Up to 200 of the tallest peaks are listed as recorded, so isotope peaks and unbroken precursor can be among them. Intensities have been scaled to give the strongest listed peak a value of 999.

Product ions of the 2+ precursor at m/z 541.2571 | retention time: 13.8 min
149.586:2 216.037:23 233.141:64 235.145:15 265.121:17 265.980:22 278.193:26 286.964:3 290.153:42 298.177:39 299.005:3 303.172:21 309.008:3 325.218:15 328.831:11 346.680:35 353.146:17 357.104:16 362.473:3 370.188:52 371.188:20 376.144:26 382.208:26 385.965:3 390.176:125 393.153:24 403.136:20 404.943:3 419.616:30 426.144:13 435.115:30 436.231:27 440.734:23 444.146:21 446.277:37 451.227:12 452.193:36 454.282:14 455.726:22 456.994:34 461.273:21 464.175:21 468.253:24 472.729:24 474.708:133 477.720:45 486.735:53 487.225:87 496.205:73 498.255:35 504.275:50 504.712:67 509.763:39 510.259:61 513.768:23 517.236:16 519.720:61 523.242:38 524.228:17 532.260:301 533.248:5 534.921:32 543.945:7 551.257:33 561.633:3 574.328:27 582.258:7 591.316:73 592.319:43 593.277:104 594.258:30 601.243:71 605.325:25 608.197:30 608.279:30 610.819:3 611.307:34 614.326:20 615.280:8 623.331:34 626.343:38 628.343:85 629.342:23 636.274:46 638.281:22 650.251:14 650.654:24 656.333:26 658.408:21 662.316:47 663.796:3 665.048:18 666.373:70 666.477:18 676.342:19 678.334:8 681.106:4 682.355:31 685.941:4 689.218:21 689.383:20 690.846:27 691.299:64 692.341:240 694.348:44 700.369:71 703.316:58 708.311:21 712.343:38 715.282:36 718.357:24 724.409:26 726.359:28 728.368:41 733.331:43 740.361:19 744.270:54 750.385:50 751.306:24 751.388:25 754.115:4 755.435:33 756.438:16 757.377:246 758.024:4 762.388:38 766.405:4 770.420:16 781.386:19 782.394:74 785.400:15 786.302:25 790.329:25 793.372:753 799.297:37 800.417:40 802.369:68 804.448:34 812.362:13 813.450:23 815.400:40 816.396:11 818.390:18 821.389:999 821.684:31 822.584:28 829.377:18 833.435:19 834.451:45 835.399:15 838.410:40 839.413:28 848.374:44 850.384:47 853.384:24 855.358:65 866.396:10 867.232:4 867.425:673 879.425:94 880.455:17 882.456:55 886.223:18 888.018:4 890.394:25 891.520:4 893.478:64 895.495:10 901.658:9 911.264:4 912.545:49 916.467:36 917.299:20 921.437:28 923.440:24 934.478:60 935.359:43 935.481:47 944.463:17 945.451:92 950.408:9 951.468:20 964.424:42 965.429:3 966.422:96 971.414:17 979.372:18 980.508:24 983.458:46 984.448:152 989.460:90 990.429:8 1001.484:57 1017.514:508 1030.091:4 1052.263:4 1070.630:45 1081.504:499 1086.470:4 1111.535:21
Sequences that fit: {"M[+15.9949]LEVM[+15.9949]GVDR": "good"}
PTMs: oxidation on M1 and oxidation on M5
Theoretical neutral mass: 1080.4944 Da
Matched intensity: 21%
Bonds covered: 6 of 8
Observed mass: 1080.500 Da
Order not fixed by the main ion series: G6-V7, D8-R9
Labelled peaks: 290.153 (y2); 593.277 (y5); 692.341 (y6); 346.680 (y6++); 821.389 (y7); 934.478 (y8); 390.176 (b3); 636.274 (b5); 628.343 (y6-CH4SO); 916.467 (y8-H2O); 728.368 (b7-CH4SO); 532.260 (parent-H2O++); 629.342 (y6-CH4SO isotope); 935.481 (y8 isotope)

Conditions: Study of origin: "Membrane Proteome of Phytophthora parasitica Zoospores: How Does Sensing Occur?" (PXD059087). The sample is from Phytophthora nicotianae. Digestion was done with trypsin. Data were collected on timsTOF Pro.